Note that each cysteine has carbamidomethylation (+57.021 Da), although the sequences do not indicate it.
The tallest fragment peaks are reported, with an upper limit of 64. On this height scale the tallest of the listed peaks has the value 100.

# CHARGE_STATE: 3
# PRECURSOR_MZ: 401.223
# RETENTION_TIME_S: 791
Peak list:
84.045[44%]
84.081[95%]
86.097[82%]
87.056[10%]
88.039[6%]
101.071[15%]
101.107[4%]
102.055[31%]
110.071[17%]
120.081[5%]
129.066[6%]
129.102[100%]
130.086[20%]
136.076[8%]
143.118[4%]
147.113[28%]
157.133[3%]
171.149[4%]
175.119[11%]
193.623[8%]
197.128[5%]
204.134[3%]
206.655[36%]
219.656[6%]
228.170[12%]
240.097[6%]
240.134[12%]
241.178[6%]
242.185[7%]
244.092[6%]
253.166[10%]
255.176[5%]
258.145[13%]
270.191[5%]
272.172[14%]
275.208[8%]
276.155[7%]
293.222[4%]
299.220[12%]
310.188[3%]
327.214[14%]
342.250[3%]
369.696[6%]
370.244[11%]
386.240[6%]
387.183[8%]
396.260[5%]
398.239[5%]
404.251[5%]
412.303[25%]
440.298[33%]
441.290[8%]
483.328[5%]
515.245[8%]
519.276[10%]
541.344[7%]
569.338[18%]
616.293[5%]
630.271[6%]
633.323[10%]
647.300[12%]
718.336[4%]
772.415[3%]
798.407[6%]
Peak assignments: y1 at 147.11 | y2 at 275.21 | y3 at 404.25 | y4 at 519.28 | y5 at 633.32 | b2 at 270.19 | b3 at 327.21 | b4 at 440.30 | b5 at 569.34 | b7 at 798.41 | y1-18 at 129.10 | y1-17 at 130.09 | y3-18 at 386.24 | y3-18^2+ at 193.62 | y5-17 at 616.29 | b2-17 at 253.17 | b3-17 at 310.19 | a3 at 299.22 | a4 at 412.30 | a5 at 541.34 | imm(E-18) at 84.05 | imm(K-17) at 84.08 | imm(L/I) at 86.10 | imm(N) at 87.06 | imm(D) at 88.04 | imm(K) at 101.11 | imm(E) at 102.06
ID: LRGLENDEKK (confidence 0.99)
Molecular formula: C50H88N16O18
Calculated mass: 1200.6463 Da
Explained intensity: 67%
Cleavages seen: 8 of 9
Measured neutral mass: 1200.647 Da

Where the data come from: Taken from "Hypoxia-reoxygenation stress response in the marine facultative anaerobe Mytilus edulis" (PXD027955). Organism: Mytilus edulis. Experimental condition: material: digestive gland mitochondria; extract: phosphoprotein enrichment; treatment: hypoxia-reoxygenation (10 min anoxia, 15 min reoxygenation). enzyme=trypsin. MS used: Q Exactive.